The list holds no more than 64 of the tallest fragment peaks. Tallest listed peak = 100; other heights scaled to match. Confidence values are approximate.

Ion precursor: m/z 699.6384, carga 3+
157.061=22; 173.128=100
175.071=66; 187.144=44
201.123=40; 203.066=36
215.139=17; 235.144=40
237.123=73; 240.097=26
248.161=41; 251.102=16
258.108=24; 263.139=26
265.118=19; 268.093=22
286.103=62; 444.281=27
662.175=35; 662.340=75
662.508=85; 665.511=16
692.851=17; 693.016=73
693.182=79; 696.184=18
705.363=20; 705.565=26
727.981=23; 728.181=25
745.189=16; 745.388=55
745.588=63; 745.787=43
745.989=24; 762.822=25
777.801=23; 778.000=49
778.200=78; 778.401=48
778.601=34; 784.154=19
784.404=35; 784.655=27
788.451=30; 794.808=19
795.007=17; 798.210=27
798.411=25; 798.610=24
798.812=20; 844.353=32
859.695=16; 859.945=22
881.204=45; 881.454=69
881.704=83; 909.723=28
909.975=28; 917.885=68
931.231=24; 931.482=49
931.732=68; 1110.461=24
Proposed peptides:
1) VYFYGDEISFSC[+57.0215]HETSR (fair)
Observed mass: 2095.893 Da
Peak assignments:
ion	m/z
a2	235.144
b2	263.139
y13++	762.822
y14++	844.353
y15++	917.885
y9	1110.461

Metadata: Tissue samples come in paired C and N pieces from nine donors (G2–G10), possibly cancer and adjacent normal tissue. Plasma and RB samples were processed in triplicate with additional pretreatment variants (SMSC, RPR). Sample conditions: material: plasma. The protease used was trypsin. Fragmentation type: HCD.